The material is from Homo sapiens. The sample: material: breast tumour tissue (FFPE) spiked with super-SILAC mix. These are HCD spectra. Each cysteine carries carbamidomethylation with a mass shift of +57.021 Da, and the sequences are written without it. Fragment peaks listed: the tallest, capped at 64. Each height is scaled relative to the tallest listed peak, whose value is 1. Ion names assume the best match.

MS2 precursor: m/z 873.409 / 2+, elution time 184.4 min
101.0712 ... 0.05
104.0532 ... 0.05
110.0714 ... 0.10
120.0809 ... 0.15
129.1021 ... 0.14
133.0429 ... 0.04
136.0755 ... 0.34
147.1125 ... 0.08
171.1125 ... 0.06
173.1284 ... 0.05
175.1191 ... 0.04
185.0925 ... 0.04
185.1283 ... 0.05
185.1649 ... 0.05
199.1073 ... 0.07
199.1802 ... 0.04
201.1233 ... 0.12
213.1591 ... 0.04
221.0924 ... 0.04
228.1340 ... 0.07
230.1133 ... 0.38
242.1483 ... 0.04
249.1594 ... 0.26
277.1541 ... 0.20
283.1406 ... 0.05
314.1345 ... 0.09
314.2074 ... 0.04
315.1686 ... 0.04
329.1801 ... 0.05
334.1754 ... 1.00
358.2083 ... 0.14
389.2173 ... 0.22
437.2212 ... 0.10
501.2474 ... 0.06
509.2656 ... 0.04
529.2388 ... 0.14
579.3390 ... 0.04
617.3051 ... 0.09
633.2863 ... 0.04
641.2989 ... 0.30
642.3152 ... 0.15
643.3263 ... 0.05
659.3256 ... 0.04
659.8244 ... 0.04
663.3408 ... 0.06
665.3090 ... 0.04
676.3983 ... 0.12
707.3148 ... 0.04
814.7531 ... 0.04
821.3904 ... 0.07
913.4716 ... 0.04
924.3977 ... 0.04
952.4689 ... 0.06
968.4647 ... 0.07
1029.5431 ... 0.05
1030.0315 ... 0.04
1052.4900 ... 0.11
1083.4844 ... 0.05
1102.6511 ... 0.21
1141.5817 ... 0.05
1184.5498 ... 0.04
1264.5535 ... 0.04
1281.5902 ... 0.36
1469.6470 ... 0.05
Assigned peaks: y2 +PN (230.1133), y3 +K (358.2083), y5 +CV (617.3051), y7 +GF (821.3904), y8 +F (968.4647), y9 +D (1083.4844), y11 +PT (1281.5902), y11(2+) (641.2989), y13 +GM (1469.6470), b2 +LY (277.1541), b3 +G (334.1754), y11-NH3 (1264.5535), a2 (249.1594), internal-PT-CO (171.1125), internal-PT (199.1073), internal-YG (221.0924), internal-PTD (314.1345), immonium M (104.0532), immonium F (120.0809), immonium C(cam) (133.0429), immonium Y (136.0755)
What it could be: {"LYGMPTDFGFCVKPN": "firm, 99%"}
PTMs: only the fixed ones
Chemical formula: C80H116N18O22S2
Calculated mass: 1744.7953 Da
Bond coverage: 9 of 14
From protein: Growth factor receptor-bound protein 7 (GRB7, Q14451)
Position in protein: 292-306
Observed mass: 1744.803 Da
Residues the ladder does not order: L1-Y2, P5-T6, G9-F10, C11-V12, P14-N15